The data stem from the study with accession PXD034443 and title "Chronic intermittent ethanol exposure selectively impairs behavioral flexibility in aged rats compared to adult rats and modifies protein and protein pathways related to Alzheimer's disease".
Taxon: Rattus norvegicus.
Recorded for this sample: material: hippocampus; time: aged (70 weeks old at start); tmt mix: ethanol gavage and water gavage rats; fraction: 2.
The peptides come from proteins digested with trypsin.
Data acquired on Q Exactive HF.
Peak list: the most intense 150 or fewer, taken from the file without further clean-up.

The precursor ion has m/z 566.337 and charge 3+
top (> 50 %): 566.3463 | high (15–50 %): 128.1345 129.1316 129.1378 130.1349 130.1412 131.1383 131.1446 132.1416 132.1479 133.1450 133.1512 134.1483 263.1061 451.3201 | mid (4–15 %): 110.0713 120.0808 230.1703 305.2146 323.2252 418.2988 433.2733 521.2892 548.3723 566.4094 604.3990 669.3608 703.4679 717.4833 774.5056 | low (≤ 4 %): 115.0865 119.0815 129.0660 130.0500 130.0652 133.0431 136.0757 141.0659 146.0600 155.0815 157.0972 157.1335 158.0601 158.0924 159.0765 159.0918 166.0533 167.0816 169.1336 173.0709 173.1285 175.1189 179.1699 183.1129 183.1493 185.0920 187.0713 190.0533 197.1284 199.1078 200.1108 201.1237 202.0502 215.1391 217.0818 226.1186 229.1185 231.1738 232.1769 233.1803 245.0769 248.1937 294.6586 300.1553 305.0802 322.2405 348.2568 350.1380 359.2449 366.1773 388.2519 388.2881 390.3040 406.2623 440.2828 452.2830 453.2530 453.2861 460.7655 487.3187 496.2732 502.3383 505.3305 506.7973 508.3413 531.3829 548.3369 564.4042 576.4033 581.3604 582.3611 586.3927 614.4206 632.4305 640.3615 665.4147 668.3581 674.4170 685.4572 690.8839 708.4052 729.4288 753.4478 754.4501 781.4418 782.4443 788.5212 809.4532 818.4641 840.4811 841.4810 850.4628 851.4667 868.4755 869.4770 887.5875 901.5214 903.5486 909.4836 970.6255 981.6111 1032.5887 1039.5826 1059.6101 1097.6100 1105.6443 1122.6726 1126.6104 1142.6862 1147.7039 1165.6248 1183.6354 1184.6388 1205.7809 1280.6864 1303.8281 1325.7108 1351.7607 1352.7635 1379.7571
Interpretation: [TMTpro]-LSVLADEVDK[TMTpro]
ID confidence: high
Chemical formula: C63[13C]14H131N13[15N]4O24; Bonds covered: 8 of 9; Organism: Rattus norvegicus; Residues the ladder does not order: V8-D9
Annotated peaks:
- y1, 451.32
- y3, 665.41
- y5, 909.48
- y9(2+), 640.36
- b1, 418.30
- b2, 505.33
- b3, 604.40
- b4, 717.48
- b5, 788.52
- b6, 903.55
- b7, 1032.59
- y2-H2O, 548.34
- b2-H2O, 487.32
- b3-H2O, 586.39
- a1, 390.30
- a3, 576.40
- LAD internal, 300.16
- intact tag, 305.21
- reporter, 128.13
- reporter, 129.13
- reporter, 129.14
- reporter, 130.13
- reporter, 130.14
- reporter, 131.14
- reporter, 131.14
- reporter, 132.14
- reporter, 132.15
- reporter, 133.15
- reporter, 133.15
- reporter, 134.15